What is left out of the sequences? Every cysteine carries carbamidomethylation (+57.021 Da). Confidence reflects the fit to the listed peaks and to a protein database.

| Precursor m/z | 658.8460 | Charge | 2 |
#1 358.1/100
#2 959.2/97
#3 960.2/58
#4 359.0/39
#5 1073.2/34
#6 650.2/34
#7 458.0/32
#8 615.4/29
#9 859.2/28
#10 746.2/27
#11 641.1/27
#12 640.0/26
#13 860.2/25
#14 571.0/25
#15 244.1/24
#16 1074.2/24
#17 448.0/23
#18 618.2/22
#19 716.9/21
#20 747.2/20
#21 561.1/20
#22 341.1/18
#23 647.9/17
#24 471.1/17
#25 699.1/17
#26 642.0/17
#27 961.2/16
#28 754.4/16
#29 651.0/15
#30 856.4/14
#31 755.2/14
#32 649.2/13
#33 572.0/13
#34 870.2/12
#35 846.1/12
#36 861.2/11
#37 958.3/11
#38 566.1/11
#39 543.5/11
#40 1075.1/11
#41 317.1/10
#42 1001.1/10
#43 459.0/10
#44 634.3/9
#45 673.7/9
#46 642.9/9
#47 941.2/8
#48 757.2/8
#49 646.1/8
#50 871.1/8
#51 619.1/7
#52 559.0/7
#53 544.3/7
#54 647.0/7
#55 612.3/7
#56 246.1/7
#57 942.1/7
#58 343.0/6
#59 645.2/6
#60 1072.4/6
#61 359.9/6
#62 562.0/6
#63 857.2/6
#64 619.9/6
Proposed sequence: DDQVIQFINPK, secure
PTMs: none
Molecular formula: C59H93N15O19
Calculated monoisotopic mass: 1315.6772 Da
Precursor error: +0.2 ppm
Intensity explained: 50%
Bonds covered: 7 of 10
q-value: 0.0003
Interpreted peaks: 244.1 [y2] | 341.1 [y3-NH3 or b3-H2O] | 358.1 [y3] | 458.0 [b4] | 459.0 [b4 isotope] | 471.1 [y4] | 571.0 [b5] | 572.0 [b5 isotope] | 618.2 [y5] | 619.1 [y5 isotope] | 699.1 [b6] | 746.2 [y6] | 846.1 [b7] | 859.2 [y7] | 941.2 [b8-H2O] | 942.1 [b8-H2O isotope] | 958.3 [y8] | 959.2 [b8] | 960.2 [b8 isotope] | 1073.2 [b9] | 1074.2 [b9 isotope]

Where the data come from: The digestion used trypsin. Precursors were fragmented using CID. Expect fragment mass errors of up to 0.5 m/z.